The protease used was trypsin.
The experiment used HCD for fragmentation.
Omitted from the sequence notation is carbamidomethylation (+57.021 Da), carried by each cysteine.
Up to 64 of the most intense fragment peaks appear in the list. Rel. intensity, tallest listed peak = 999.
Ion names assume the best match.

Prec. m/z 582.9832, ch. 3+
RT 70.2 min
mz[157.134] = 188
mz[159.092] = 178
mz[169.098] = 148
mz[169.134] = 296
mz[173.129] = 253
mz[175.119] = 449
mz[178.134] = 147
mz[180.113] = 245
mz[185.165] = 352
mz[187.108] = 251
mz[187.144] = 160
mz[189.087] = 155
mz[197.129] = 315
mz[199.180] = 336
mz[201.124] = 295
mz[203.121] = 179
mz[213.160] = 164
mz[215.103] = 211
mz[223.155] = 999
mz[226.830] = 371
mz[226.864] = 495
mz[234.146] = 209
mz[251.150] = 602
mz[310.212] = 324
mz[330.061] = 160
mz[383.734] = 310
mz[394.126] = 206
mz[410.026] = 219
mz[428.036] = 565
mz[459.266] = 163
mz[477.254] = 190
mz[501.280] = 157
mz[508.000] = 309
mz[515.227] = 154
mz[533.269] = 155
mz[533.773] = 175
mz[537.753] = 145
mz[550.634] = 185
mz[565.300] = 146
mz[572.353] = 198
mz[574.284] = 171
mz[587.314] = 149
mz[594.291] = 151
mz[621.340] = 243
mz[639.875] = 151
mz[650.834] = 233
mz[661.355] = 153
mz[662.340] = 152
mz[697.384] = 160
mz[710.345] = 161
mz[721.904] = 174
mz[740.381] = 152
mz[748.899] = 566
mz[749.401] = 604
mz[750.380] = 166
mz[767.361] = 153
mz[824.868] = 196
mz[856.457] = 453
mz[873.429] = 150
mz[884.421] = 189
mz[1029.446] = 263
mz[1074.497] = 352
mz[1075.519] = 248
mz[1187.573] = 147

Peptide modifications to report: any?
No modification to report.

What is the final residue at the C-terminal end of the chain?
R, arginine.

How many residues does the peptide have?
Length: 15 residues.

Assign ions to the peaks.
175.119: y1 +R, 621.340: y5, 873.429: y7 +HD, 1074.497: y9 +SN, 537.753: y9^2, 1187.573: y10 +I, 594.291: y10^2, 650.834: y11^2 +L, 748.899: y13^2 +PV, 251.150: b2 +HI, 740.381: y13-NH3^2, 223.155: a2, 310.212: int(IPV), 749.401: y13^2 13C

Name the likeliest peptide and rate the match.
HIPVLISNHDTMLTR
Certainty: very strong, 99%

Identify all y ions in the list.
y1, y5, y7, y9, y10, y11 and y13.

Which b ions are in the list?
b2.

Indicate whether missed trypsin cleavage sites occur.
Missed cleavages: none.